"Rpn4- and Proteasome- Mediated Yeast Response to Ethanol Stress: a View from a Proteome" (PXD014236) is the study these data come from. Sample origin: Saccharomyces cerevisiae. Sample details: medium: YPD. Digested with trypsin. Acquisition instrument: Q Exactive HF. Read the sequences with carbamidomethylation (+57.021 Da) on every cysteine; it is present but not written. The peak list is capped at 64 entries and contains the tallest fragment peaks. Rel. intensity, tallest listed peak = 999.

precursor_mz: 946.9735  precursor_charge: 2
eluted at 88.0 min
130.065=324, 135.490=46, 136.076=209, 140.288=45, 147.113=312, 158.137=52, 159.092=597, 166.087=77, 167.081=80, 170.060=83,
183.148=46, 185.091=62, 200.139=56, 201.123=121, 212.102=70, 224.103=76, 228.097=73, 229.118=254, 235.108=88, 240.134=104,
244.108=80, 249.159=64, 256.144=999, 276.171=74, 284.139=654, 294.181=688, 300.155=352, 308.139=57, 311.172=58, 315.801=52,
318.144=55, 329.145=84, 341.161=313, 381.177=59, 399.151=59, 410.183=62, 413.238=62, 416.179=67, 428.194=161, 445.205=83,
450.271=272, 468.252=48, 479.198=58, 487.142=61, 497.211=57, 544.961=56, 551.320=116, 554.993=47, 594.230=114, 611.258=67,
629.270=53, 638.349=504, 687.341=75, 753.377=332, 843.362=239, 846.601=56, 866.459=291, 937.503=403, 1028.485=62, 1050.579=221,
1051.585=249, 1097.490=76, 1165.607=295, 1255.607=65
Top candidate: PWGSSNVDIAIDSTGVFK (99%)
Theoretical neutral mass: 1891.9316 Da
Bonds covered: 14 of 17
Protein: Glyceraldehyde-3-phosphate dehydrogenase 3 (TDH3, P00359)
Specificity: one end was not made by the enzyme
Order taken from the database: P1-W2, S5-N6, G15-V16
Peaks accounted for: y1 (147.113) | immonium W (159.092) | DI-CO internal (201.123) | DI internal (229.118) | WG internal (244.108) | a2 (256.144) | y2-H2O (276.171) | b2 (284.139) | y2 (294.181) | DIA internal (300.155) | NVD internal (329.145) | b3 (341.161) | b4-H2O (410.183) | DIAI internal (413.238) | SNVD internal (416.179) | b4 (428.194) | y4 (450.271) | b5-H2O (497.211) | y5 (551.320) | b6-H2O (611.258) | b6 (629.270) | y6 (638.349) | y7 (753.377) | b8 (843.362) | y8 (866.459) | y9 (937.503) | y10 (1050.579) | y10 M+1 (1051.585) | y11 (1165.607) | b12 (1255.607)